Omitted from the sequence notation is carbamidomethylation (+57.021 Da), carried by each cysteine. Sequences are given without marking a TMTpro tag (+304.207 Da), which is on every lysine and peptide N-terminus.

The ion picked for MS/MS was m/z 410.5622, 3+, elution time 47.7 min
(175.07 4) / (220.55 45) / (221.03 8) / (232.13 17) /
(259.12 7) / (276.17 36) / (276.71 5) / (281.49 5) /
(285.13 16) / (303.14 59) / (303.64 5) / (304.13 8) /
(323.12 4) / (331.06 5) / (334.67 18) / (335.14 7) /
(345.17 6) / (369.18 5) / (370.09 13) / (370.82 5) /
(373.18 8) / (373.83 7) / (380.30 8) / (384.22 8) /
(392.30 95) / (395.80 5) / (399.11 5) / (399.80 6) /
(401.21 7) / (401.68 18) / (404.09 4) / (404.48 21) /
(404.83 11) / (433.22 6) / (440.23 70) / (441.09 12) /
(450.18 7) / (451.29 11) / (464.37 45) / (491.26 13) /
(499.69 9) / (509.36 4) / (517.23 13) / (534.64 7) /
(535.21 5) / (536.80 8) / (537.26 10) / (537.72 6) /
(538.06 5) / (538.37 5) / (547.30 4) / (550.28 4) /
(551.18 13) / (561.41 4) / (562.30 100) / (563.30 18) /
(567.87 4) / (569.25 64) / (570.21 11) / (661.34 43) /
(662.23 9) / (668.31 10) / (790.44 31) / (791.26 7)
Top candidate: WAVEHAGR - firm
Modified residues: only the fixed ones | Calculated mass: 1228.6637 Da | Matched intensity: 62% | Bond coverage: 7 of 7 | Protein match: Esterase/lipase/thioesterase (KY5_6711c, A0A291QJ27) | Protein positions: 136-143 | Protein's organism: Streptomyces formicae | Observed mass: 1228.665 Da | Order not shown by the fragments: none
Interpreted peaks: 175.07 is y1+, 232.13 is y2+, 303.14 is y3+, 440.23 is y4+, 220.55 is y4++, 569.25 is y5+, 668.31 is y6+, 334.67 is y6++, 370.09 is y7++, 491.26 is b1+, 562.30 is b2+, 661.34 is b3+, 790.44 is b4+, 395.80 is b4++, 464.37 is b5++, 499.69 is b6++, 285.13 is y5++ or y3-H2O+, 404.48 is precursor-H2O+++, 441.09 is y4+ iso1, 563.30 is b2+ iso1, 570.21 is y5+ iso1, 662.23 is b3+ iso1, 791.26 is b4+ iso1

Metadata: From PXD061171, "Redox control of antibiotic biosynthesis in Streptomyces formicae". The material is from Streptomyces formicae. Protease for the digest: trypsin. Measured on Orbitrap Eclipse (CID). Fragments were measured at unit resolution, so match them within 0.5 m/z.